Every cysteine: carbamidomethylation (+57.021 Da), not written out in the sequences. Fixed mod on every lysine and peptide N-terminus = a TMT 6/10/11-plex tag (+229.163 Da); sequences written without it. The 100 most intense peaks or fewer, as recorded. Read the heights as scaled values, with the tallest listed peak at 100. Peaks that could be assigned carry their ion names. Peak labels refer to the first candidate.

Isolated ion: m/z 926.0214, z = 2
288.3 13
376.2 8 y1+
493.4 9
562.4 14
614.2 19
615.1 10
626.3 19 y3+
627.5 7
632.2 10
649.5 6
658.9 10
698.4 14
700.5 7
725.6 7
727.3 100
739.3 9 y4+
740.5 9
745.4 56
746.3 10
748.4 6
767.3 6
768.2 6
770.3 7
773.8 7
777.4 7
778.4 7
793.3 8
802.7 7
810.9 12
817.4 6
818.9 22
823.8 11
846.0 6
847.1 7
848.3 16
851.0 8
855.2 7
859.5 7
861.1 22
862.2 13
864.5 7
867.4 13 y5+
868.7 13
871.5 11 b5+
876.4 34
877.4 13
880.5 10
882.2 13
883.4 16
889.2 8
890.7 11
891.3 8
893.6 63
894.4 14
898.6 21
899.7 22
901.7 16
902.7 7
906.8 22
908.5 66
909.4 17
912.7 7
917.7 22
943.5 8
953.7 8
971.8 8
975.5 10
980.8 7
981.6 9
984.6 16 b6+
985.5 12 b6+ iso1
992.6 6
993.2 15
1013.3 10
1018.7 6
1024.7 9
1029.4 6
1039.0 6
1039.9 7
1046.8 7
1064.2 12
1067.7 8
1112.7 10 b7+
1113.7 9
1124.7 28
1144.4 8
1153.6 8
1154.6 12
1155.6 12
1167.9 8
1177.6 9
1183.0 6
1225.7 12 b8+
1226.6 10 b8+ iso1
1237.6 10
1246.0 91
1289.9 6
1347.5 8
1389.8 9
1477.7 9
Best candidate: QQEQQLQLYSK (0.90)
Modified residues: only the fixed ones
Elemental formula: C76[13C]8H137N19[15N]2O25
Monoisotopic mass: 1850.0304 Da
Intensity explained: 9%
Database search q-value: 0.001
Taxon: Homo sapiens
Observed mass: 1850.028 Da
Residues whose order the peaks leave open: Q1-Q5, Y9-S10

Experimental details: Organism(s): Homo sapiens. Conditions of this sample: fraction: 2. The sample was digested using trypsin. MS/MS on Orbitrap Fusion Lumos, fragmentation by CID. Fragment masses are of low resolution, good to about 0.5 m/z.